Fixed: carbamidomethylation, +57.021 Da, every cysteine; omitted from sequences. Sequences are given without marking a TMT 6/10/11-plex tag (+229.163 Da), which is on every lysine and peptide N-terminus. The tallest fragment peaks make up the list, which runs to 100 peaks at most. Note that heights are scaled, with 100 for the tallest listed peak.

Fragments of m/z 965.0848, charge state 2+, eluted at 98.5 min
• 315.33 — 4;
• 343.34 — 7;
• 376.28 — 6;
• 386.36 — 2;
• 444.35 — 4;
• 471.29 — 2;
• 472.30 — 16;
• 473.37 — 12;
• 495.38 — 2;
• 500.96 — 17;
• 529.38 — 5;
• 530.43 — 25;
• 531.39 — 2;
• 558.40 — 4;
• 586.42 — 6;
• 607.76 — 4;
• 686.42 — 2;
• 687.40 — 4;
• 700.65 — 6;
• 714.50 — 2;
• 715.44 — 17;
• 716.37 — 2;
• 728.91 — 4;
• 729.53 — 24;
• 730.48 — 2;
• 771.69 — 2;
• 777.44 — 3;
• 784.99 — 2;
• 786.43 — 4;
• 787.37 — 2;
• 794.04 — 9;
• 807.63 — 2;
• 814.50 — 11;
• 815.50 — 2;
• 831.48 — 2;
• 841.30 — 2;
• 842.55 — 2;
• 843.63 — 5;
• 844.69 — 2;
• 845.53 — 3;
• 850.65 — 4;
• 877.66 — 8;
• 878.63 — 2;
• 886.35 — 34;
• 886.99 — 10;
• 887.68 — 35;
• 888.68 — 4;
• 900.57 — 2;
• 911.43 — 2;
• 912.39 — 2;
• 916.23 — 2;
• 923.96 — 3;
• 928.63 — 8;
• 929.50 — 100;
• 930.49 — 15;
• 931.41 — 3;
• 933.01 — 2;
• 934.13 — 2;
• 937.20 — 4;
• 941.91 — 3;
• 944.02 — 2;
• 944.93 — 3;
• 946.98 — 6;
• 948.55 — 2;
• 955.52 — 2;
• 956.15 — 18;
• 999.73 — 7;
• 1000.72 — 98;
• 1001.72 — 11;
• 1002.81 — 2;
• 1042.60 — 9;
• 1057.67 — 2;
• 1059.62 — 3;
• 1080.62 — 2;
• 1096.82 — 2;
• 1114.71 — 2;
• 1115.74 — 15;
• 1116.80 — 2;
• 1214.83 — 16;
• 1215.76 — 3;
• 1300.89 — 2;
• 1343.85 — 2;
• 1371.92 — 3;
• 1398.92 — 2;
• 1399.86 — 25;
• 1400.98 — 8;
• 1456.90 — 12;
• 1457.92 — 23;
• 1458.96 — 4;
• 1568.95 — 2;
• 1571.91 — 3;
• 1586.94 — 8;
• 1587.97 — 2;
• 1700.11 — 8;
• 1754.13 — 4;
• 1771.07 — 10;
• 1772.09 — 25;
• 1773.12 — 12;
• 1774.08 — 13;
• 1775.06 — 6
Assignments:
376.28: y1
473.37: y2
530.43: y3
887.68: y4
1000.72: y5
1115.74: y6
1214.83: y7
1457.92: y10
729.53: y10^2
1586.94: y11
794.04: y11^2
343.34: b1
472.30: b2
529.38: b3
586.42: b4
715.44: b5
814.50: b6
929.50: b7
1042.60: b8
1399.86: b9
1456.90: b10
1568.95: y11-18
315.33: a1
444.35: a2
687.40: a5
1371.92: a9
956.15: p-18^2
531.39: y3 iso1
716.37: b5 iso1
815.50: b6 iso1
888.68: y4 iso1
930.49: b7 iso1
1001.72: y5 iso1
1116.80: y6 iso1
1215.76: y7 iso1
1458.96: y10 iso1
1587.97: y11 iso1
Call: LEGGEVDLKGPK
Chance of being right: 0.99
Error: -0.0 ppm | Intensity explained: 66% | Bond coverage: 11 of 11 | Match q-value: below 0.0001 | Protein: Neuroblast differentiation-associated protein AHNAK (AHNAK, Q09666) | Neutral mass: 1928.155 Da | Residues the ladder does not order: none

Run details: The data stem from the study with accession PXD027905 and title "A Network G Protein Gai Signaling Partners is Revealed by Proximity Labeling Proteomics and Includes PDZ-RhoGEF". The biological source of the sample is Homo sapiens. Proteolytic enzyme: trypsin. The fragmentation method was CID, and the measurements were made on Orbitrap Fusion. Expect fragment mass errors of up to 0.5 m/z.